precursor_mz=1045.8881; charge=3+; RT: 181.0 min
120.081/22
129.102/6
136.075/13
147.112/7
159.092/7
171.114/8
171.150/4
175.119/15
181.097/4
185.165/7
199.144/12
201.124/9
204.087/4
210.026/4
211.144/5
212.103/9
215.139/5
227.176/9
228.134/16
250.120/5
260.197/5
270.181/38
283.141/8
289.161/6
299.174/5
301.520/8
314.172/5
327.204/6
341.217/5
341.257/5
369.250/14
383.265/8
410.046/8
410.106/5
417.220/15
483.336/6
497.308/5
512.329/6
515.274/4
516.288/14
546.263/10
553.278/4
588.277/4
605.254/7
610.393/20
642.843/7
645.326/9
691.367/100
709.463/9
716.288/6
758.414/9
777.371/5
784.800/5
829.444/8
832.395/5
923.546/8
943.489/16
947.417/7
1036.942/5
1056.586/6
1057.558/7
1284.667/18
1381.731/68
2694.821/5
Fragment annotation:
175.119: y1
289.161: y2
417.220: y3
516.288: y4
645.326: y5
758.414: y6
829.444: y7
943.489: y8
1056.586: y9
1284.667: y11
642.843: y11^2
1381.731: y12
691.367: y12^2
199.144: b2
270.181: b3
369.250: b4
610.393: b7
709.463: b8
923.546: b10
171.150: a2
341.257: a4
171.114: int(VA)
211.144: int(LP)
228.134: int(VQ)
299.174: int(LNA)
314.172: int(VVD)
327.204: int(GAVV)
341.217: int(AVIG)
383.265: int(VAVI)
553.278: int(PPMLN)
120.081: imm(F)
Sequences that fit: {"VVAVIGAVVDVQFDDNLPPMLNALEVQNR": "99%"}
Theoretical neutral mass: 3134.6434 Da
Share of listed intensity explained: 70%
Bonds covered: 17 of 28
Protein match: ATP synthase subunit beta (DPMN_063231, A0A9D4HJY7)
Position in protein: 58-86
Order taken from the database: I5-A7, V9-D10, V11-L17, P19-M20

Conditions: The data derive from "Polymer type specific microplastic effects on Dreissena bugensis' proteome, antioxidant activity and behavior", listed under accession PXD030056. In terms of species, the sample is from Dreissena rostriformis bugensis. The sample: material: digestive gland. Digested with trypsin. The spectra were recorded on Q Exactive HF-X.